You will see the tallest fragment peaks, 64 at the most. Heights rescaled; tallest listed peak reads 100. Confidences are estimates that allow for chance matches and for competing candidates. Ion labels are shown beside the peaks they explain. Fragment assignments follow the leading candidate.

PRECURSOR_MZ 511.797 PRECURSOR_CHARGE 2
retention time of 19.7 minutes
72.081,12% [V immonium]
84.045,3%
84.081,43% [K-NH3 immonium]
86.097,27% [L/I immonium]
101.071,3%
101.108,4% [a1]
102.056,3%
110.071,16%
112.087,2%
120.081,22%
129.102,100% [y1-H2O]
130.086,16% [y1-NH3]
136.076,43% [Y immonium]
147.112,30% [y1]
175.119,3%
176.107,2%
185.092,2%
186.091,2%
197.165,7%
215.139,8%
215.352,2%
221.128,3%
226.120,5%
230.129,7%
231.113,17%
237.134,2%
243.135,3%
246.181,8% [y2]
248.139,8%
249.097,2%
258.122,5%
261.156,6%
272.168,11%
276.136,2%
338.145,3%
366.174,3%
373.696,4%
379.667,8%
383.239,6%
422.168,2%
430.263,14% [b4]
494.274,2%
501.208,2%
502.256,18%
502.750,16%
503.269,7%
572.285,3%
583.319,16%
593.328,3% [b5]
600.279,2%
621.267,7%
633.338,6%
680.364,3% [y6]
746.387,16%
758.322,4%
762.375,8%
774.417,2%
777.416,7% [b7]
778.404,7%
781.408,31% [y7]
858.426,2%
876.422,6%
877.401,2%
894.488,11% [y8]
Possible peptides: {"KITSYPSVK": "99%"}
Monoisotopic mass: 1021.5808 Da
Matched intensity: 54%
Cleavages seen: 7 of 8
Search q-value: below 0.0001
Protein match: DJ-1/PfpI domain-containing protein (A0A7M7QSU8)
Residues: 153-161
Neutral mass: 1021.579 Da
Stretches of unproven order: P6-S7

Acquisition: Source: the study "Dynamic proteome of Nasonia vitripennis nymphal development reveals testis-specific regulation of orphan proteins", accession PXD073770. The sample material stems from Nasonia vitripennis. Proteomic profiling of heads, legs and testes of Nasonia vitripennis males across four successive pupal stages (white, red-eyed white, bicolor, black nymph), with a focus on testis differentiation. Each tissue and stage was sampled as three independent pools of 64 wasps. Cleavage enzyme: trypsin. Instrument | Q Exactive HF.